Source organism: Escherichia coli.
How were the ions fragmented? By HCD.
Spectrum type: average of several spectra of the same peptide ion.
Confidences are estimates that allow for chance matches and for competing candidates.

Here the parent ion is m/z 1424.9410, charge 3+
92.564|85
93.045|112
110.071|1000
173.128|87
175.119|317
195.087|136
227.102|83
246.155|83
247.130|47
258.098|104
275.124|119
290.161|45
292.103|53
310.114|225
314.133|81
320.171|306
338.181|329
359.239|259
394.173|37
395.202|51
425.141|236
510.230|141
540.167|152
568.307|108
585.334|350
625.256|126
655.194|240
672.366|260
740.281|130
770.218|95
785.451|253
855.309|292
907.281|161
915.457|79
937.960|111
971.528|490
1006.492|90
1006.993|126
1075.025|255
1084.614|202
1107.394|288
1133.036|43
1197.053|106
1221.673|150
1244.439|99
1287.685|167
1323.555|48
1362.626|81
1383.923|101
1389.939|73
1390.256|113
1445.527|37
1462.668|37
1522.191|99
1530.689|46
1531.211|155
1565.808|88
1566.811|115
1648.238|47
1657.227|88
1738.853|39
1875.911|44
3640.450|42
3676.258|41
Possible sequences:
1. SIHDDDDDHDHAEKSDEDHHHGDFNMHLWLSPEIAR | 0.90
Modified residues: none; Calculated monoisotopic mass: 4271.8012 Da; Matched intensity: 51%
Assignments:
92.564|85 [?]
93.045|112 [?]
110.071|1000 [imm H]
173.128|87 [a2]
175.119|317 [y1]
195.087|136 [int(HG)]
227.102|83 [int(PE)]
246.155|83 [y2]
247.130|47 [int(HH-CO)]
258.098|104 [?]
275.124|119 [int(HH)]
290.161|45 [?]
292.103|53 [?]
310.114|225 [int(HGD)]
314.133|81 [int(SPE)]
320.171|306 [b3-H2O]
338.181|329 [b3]
359.239|259 [y3]
394.173|37 [?]
395.202|51 [?]
425.141|236 [?]
510.230|141 [?]
540.167|152 [?]
568.307|108 [y5-NH3]
585.334|350 [y5]
625.256|126 [?]
655.194|240 [?]
672.366|260 [y6]
740.281|130 [?]
770.218|95 [?]
785.451|253 [y7]
855.309|292 [?]
907.281|161 [?]
915.457|79 [?]
937.960|111 [?]
971.528|490 [y8]
1006.492|90 [?]
1006.993|126 [?]
1075.025|255 [?]
1084.614|202 [y9]
1107.394|288 [?]
1133.036|43 [?]
1197.053|106 [?]
1221.673|150 [y10]
1244.439|99 [?]
1287.685|167 [?]
1323.555|48 [?]
1362.626|81 [?]
1383.923|101 [?]
1389.939|73 [?]
1390.256|113 [?]
1445.527|37 [?]
1462.668|37 [?]
1522.191|99 [?]
1530.689|46 [?]
1531.211|155 [?]
1565.808|88 [?]
1566.811|115 [?]
1648.238|47 [?]
1657.227|88 [?]
1738.853|39 [?]
1875.911|44 [?]
3640.450|42 [?]
3676.258|41 [?]